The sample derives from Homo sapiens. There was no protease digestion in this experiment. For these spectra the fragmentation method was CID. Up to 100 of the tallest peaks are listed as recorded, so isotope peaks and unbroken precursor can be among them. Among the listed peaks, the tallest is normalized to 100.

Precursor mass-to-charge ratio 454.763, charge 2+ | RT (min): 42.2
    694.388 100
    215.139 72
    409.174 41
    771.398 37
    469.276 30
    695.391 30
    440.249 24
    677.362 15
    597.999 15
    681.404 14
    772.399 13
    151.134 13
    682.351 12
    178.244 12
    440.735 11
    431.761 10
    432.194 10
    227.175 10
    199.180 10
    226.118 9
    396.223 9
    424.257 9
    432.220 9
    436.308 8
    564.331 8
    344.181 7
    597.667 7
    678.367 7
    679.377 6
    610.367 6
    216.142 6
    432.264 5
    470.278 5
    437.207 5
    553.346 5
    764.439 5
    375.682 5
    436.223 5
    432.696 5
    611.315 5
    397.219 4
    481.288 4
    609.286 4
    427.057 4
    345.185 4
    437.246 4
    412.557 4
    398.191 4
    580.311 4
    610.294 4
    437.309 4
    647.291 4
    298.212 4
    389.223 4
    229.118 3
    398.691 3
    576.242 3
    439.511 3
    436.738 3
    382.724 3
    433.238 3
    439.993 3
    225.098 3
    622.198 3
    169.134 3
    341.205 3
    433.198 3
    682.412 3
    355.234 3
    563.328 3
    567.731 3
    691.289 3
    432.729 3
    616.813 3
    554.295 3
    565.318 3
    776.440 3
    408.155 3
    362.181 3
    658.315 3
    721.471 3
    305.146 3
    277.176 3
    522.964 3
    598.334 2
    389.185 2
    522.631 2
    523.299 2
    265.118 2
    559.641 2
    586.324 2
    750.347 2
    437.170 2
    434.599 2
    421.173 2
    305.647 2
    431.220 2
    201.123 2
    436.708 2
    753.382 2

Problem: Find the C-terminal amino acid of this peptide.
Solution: Valine (V).

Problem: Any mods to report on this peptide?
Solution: No, there is none to report.

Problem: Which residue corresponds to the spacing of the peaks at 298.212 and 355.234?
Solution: Measured gap 57.022 versus residue mass 57.021: a match to glycine (G).

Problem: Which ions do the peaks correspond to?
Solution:
  199.180 a2
  215.139 y2
  216.142 y2 iso1
  227.175 b2
  298.212 b3
  355.234 b4
  440.249 y4
  469.276 b5
  470.278 b5 iso1
  554.295 y5
  611.315 y6
  677.362 b7-NH3
  678.367 b7-NH3 iso1
  682.351 y7
  694.388 b7
  695.391 b7 iso1

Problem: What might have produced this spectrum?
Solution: LIAGNPQPV
Estimated probability: 99%

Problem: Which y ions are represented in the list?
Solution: y2, y4, y5, y6 and y7.